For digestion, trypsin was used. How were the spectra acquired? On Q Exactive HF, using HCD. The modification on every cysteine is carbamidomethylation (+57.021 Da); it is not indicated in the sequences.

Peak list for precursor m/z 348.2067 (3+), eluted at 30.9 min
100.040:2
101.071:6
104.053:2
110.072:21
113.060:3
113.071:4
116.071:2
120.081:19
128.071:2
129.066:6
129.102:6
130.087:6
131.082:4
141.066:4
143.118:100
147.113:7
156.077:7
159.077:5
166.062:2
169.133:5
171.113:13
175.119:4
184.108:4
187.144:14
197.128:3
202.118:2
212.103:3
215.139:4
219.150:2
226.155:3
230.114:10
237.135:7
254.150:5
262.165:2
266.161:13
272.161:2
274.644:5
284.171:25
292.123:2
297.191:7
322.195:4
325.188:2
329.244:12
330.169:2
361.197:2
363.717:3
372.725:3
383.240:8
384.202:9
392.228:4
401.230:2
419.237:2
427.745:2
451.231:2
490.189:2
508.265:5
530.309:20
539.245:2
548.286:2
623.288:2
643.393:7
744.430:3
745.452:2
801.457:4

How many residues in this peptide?
A total of 10 residues.

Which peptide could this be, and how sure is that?
1. GIAGTIFVHK | 0.99

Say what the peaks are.
147.11 -> y1, 284.17 -> y2, 383.24 -> y3, 530.31 -> y4, 643.39 -> y5, 322.20 -> y5(2+), 744.43 -> y6, 372.73 -> y6(2+), 801.46 -> y7, 401.23 -> y7(2+), 171.11 -> b2, 129.10 -> y1-18, 130.09 -> y1-17, 266.16 -> y2-18, 363.72 -> y6-18(2+), 392.23 -> y7-18(2+), 427.75 -> y8-18(2+), 143.12 -> a2, 101.07 -> int. AG-28, 129.07 -> int. AG, 131.08 -> int. GT-28, 141.07 -> int. GT-18, 159.08 -> int. GT, 187.14 -> int. TI-28, 197.13 -> int. TI-18, 212.10 -> int. AGT-18, 215.14 -> int. TI, 230.11 -> int. AGT, 237.14 -> int. VH, 254.15 -> int. GTI-18, 272.16 -> int. GTI, 384.20 -> int. FVH, 110.07 -> immonium H, 120.08 -> immonium F